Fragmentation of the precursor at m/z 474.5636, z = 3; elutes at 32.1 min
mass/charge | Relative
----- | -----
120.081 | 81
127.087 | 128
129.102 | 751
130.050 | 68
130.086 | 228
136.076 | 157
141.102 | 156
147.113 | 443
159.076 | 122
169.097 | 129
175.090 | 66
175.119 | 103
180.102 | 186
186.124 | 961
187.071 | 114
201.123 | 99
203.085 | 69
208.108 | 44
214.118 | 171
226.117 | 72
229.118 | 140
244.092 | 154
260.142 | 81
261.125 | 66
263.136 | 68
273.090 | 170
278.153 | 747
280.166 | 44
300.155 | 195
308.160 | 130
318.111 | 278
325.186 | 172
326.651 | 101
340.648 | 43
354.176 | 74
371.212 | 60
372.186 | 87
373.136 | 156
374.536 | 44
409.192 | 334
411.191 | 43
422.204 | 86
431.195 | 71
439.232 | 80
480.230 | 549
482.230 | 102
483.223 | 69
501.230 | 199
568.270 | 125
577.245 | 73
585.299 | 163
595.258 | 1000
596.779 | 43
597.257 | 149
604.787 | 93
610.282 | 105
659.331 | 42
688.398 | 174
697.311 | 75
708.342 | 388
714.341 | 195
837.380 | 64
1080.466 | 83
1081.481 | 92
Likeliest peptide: NVKNEELDAMMK
P(correct): 99%
Modifications: none; Matched intensity: 76%; Bond coverage: 9 of 11; From protein: Myosin regulatory light chain 11 (MYL11, Q96A32); Protein positions: 61-72; Measured neutral mass: 1420.669 Da; Termini: one end was not made by the enzyme; Order not shown by the fragments: N1-V2, N4-E5
Peak assignments: y1+ 147.113, y2+ 278.153, y3+ 409.192, y4+ 480.230, y5+ 595.258, y6+ 708.342, y7+ 837.380, y9+ 1080.466, y10++ 604.787, b2+ 214.118, b5+ 585.299, b6+ 714.341, y1-H2O+ 129.102, y1-NH3+ 130.086, y2-H2O+ 260.142, y2-NH3+ 261.125, y5-H2O+ 577.245, b3-NH3+ 325.186, b4-NH3+ 439.232, b5-NH3+ 568.270, b6-NH3+ 697.311, a2+ 186.124, internal DA-CO 159.076, internal AM-CO 175.090, internal DA 187.071, internal LD-CO 201.123, internal AM 203.085, internal LD 229.118, internal NE 244.092, internal LDA 300.155, internal DAM 318.111, internal KNE-H2O 354.176, internal KNE 372.186, internal NEE 373.136, internal LDAM 431.195, internal KNEE 501.230

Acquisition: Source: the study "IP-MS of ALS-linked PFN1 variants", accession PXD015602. The sample was sourced from Homo sapiens. Proteins were proteolysed with trypsin. Mass spectrometer: Q Exactive. Fragmentation method: HCD.